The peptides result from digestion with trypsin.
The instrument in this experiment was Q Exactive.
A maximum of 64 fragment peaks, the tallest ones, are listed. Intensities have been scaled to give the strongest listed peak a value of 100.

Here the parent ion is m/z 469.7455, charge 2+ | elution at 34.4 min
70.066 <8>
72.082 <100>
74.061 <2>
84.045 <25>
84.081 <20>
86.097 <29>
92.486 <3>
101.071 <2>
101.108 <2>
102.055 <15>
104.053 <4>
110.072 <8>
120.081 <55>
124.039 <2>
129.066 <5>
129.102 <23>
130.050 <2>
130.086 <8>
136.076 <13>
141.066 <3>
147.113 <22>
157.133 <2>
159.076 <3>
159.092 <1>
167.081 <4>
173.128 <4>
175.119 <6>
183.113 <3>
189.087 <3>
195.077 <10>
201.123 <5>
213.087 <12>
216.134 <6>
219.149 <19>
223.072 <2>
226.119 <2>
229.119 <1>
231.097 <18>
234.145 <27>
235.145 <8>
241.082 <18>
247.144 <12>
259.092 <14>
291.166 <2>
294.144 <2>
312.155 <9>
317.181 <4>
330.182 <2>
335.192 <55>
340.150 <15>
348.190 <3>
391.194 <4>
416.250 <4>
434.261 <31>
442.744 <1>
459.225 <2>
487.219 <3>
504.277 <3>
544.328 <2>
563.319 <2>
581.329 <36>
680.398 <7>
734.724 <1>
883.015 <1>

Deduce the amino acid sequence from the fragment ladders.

The precursor sits at m/z 469.7455 with charge 2+, so the neutral mass is 937.476 Da.

y ions read from the C-terminal end; the starting point is water plus a proton (19.018):
y1 147.113: +128.095 = K
y2 234.145: +87.032 = S
y3 335.192: +101.047 = T
y4 434.261: +99.069 = V
y5 581.329: +147.068 = F
y6 680.398: +99.069 = V
Step from the last y ion to MH+: 258.09 = possibly E + E

So far the sequence reads (258.09 Da)VFVTSK, with masses in place of the unread parts.

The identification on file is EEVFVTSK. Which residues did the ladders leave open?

Gap 258.09 -> EE (258.085)
Calculated mass 937.476 Da; observed 937.476 Da.

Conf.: 0.99
Fragment matches:
y1	147.113
y2	234.145
y3	335.192
y4	434.261
y5	581.329
y5^2	291.166
y6	680.398
b2	259.092
y1-18	129.102
y1-17	130.086
y2-18	216.134
y3-18	317.181
y4-18	416.250
y5-18	563.319
b2-18	241.082
b3-18	340.150
b4-18	487.219
a1	102.055
a2	231.097
internal VT-28	173.128
internal VT-18	183.113
internal TS	189.087
internal VT	201.123
internal VF-28	219.149
internal EV	229.119
internal VF	247.144
internal FVT-18	330.182
internal FVT	348.190
immonium V	72.082
immonium T	74.061
immonium E-18	84.045
immonium K-17	84.081
immonium K	101.108
immonium F	120.081